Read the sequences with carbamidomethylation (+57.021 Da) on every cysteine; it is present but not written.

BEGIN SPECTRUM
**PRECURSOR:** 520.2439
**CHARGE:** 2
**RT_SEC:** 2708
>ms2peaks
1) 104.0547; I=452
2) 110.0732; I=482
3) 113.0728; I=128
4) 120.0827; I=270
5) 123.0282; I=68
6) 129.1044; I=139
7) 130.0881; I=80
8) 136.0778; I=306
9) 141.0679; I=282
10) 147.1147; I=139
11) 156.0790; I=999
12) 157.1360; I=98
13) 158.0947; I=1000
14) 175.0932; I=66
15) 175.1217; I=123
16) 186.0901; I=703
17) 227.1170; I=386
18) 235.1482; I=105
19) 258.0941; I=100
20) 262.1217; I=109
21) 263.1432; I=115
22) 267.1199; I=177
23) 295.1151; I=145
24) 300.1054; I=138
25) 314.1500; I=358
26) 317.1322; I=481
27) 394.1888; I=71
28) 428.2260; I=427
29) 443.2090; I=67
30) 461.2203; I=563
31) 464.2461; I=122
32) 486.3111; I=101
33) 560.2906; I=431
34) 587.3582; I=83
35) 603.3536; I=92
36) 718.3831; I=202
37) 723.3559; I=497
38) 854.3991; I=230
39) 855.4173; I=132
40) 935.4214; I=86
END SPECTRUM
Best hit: NAMYVFSAH [0.99]
Mods: none | Chemical formula: C47H66N12O13S | Calculated mass: 1038.4593 Da | Intensity explained: 75% | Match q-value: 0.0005 | From protein: Coproporphyrin III ferrochelatase (hemH, A0A2X0R689) | Location: 174-182 | Species: Brochothrix thermosphacta | Measured neutral mass: 1038.473 Da | Residues whose order the peaks leave open: N1-A2
Annotation: 104.0547 (immonium M), 110.0732 (immonium H), 120.0827 (immonium F), 136.0778 (immonium Y), 156.0790 (y(1)), 158.0947 (a(2)), 186.0901 (b(2)), 227.1170 (y(2)), 235.1482 (internal-YV-CO), 263.1432 (internal-YV), 267.1199 (internal-MY-CO), 295.1151 (internal-MY), 300.1054 (b(3)-NH3), 314.1500 (y(3)), 317.1322 (b(3)), 443.2090 (y(4)-H2O), 461.2203 (y(4)), 560.2906 (y(5)), 723.3559 (y(6)), 854.3991 (y(7))

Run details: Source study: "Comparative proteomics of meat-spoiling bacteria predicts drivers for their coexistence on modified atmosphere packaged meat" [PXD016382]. Recorded for this sample: material: bacterial cells; medium: meat simulation medium; time: exponential growth phase. Proteolytic enzyme: trypsin. Tandem mass spectra were obtained on Q Exactive HF-X by means of HCD fragmentation.